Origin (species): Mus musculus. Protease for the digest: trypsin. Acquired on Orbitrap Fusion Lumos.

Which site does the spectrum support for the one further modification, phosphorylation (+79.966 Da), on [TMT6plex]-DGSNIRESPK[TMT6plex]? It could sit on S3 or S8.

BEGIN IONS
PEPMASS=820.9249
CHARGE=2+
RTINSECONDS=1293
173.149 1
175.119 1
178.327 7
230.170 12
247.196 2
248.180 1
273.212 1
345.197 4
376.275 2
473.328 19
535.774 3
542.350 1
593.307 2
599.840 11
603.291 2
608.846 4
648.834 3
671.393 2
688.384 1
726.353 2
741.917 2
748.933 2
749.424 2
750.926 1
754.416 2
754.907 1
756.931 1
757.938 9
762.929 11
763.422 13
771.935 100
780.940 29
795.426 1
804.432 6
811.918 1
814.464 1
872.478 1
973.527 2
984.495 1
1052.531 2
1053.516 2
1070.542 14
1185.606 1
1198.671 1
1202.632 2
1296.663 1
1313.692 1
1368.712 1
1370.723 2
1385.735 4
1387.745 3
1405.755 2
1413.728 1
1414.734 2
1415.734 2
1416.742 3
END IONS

Assigned site S8: [TMT6plex]-DGSNIRES[Phospho]PK[TMT6plex]. Checked against b4 at 603.291 and b6 at 872.478: S8 fits, no fit for S3.

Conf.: confident
Annotation: 376.275 [y1], 473.328 [y2], 648.834 [y9^2+], 345.197 [b1], 603.291 [b4], 872.478 [b6], 542.350 [y3-H3PO4], 671.393 [y4-H3PO4], 1198.671 [y9-H3PO4], 599.840 [y9-H3PO4^2+], 984.495 [b7-NH3], 1070.542 [b8-H3PO4], 535.774 [b8-H3PO4^2+], 771.935 [p-H3PO4^2+], 811.918 [p-H2O^2+], 230.170 [whole tag]